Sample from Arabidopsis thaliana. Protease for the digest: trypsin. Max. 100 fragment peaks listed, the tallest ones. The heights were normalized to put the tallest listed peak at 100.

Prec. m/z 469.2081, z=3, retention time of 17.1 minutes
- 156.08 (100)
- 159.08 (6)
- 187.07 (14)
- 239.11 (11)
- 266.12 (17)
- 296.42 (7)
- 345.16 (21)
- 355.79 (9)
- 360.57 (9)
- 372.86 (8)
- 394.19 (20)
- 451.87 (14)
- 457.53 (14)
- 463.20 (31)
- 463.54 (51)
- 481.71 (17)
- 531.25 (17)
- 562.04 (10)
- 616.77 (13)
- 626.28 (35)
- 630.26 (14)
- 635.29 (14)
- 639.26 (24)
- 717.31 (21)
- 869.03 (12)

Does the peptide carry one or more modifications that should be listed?
Nope.

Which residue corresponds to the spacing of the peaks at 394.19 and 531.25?
A residue mass of 137.06, that of histidine (H), matches the observed gap of 137.06.

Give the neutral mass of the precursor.
Result 1404.602 Da; calc: (m/z − 1.00728) × 3.

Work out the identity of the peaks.
ion	m/z
y(1)	156.08
internal TG	159.08
internal GE	187.07
internal TH	239.11
y(4)^2	266.12
y(6)^2	345.16
y(3)	394.19
prec-H2O^3	463.20
prec-NH3^3	463.54
y(9)^2	481.71
y(4)	531.25
b(12)-H2O^2	616.77
y(12)-H2O^2	630.26
y(12)^2	639.26
b(7)	717.31

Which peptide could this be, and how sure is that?
KGEETGDGTHTHH
Conf.: almost certain, 99%

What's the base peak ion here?
You are looking at y(1) at m/z 156.08, which corresponds to the last residue (H), charge 1+.

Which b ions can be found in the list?
b7.

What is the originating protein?
NADH dehydrogenase [ubiquinone] iron-sulfur protein 5-B (At3g62790, Q9LZI6), residues 71 to 83.